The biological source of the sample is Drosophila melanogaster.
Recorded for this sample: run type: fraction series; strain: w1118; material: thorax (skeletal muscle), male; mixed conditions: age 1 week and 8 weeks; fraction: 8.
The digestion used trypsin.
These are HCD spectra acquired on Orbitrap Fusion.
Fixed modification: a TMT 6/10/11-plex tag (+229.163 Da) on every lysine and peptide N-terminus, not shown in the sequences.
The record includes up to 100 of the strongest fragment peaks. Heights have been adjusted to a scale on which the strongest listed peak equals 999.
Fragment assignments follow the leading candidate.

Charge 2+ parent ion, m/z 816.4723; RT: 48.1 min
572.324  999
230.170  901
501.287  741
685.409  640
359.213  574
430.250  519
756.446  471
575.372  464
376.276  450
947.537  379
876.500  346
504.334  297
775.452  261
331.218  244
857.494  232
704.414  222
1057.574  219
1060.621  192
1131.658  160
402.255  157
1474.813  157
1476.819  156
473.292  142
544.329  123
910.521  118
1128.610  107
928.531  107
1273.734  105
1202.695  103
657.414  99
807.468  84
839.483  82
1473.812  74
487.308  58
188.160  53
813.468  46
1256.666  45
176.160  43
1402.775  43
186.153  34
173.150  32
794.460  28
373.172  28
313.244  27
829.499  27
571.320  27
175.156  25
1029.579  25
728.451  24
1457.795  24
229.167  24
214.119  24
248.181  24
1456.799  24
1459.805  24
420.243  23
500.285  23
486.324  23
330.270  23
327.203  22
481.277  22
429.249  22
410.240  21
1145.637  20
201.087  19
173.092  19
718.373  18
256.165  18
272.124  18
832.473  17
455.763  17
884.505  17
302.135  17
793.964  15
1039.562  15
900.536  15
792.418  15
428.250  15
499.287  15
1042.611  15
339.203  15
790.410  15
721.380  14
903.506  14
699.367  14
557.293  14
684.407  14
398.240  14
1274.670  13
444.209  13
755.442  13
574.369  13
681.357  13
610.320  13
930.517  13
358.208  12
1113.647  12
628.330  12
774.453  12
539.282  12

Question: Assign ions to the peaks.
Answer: y1 +K = 376.28, y2 +Q = 504.33, y3 +A = 575.37, y4 +E = 704.41, y5 +A = 775.45, y6 +T = 876.50, y7 +A = 947.54, y8 +L = 1060.62, y9 +A = 1131.66, y10 +A = 1202.70, y11 +A = 1273.73, b1 +E = 359.21, b2 +A = 430.25, b3 +A = 501.29, b4 +A = 572.32, b5 +L = 685.41, b6 +A = 756.45, b7 +T = 857.49, b8 +A = 928.53, b9 +E = 1057.57, b10 +A = 1128.61, b11 +Q = 1256.67, y2-H2O = 486.32, y2-NH3 = 487.31, y7-NH3 = 930.52, y8-H2O = 1042.61, y9-H2O = 1113.65, b7-H2O = 839.48, b8-H2O = 910.52, b9-H2O = 1039.56, a1 = 331.22, a2 = 402.26, a3 = 473.29, a4 = 544.33, a5 = 657.41, a6 = 728.45, a7 = 829.50, a8 = 900.54, a9 = 1029.58, parent-H2O++ = 807.47, AT internal = 173.09, AE internal = 201.09, AAA internal = 214.12, AAL internal = 256.17, AEA internal = 272.12, TAE internal = 302.14, AAAL internal = 327.20, ATAE internal = 373.17, tag ion = 230.17

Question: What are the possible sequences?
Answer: EAAALATAEAQK
Chance of being right: 0.99

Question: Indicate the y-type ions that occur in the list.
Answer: y1, y2, y3, y4, y5, y6, y7, y8, y9, y10 and y11.

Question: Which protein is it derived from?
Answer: RH51979p (CG1648, Q8IGD2), residues 81 to 92 (not unique: other genes encoding it, 2).